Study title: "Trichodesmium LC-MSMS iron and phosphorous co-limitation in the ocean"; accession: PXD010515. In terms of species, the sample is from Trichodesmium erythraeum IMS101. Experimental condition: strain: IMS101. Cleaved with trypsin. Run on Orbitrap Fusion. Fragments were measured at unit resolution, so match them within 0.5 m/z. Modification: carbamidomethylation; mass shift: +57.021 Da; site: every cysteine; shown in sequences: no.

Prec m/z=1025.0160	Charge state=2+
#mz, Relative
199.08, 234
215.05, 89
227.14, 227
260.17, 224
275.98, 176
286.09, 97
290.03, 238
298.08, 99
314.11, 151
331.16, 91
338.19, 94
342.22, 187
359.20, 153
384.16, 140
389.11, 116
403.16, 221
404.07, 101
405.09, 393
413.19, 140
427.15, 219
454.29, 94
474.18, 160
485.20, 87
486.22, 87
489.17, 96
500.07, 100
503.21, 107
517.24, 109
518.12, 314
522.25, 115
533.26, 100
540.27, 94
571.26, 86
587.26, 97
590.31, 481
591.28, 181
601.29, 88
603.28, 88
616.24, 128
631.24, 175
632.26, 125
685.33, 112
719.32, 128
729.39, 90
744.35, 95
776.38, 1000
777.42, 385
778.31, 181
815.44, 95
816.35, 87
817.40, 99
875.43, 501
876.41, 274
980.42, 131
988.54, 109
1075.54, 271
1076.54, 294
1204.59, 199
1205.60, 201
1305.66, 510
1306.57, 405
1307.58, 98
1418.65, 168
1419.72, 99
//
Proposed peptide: LLDCEITESIVGEGCILK
Est. probability: 99%
Modified residues: only the fixed ones; Molecular formula: C87H149N21O31S2; Precursor error: +0.2 ppm; Backbone bonds with an ion: 13 of 17; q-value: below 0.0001; From protein: Glucose-1-phosphate adenylyltransferase (Tery_4395, Q10WJ1); Position in protein: 300-317; Measured neutral mass: 2048.017 Da; Order taken from the database: C4-E5, C15-I16, L17-K18
Fragment ions: 199.08 = a2; 227.14 = b2; 260.17 = y2; 314.11 = a3; 342.22 = b3; 474.18 = a4; 533.26 = y4; 590.31 = y5; 591.28 = y5 M+1; 603.28 = a5; 631.24 = b5; 719.32 = y6; 744.35 = b6; 776.38 = y7; 777.42 = y7 M+1; 817.40 = a7; 875.43 = y8; 876.41 = y8 M+1; 988.54 = y9; 1075.54 = y10; 1204.59 = y11; 1305.66 = y12; 1306.57 = y12 M+1; 1418.65 = y13; 1419.72 = y13 M+1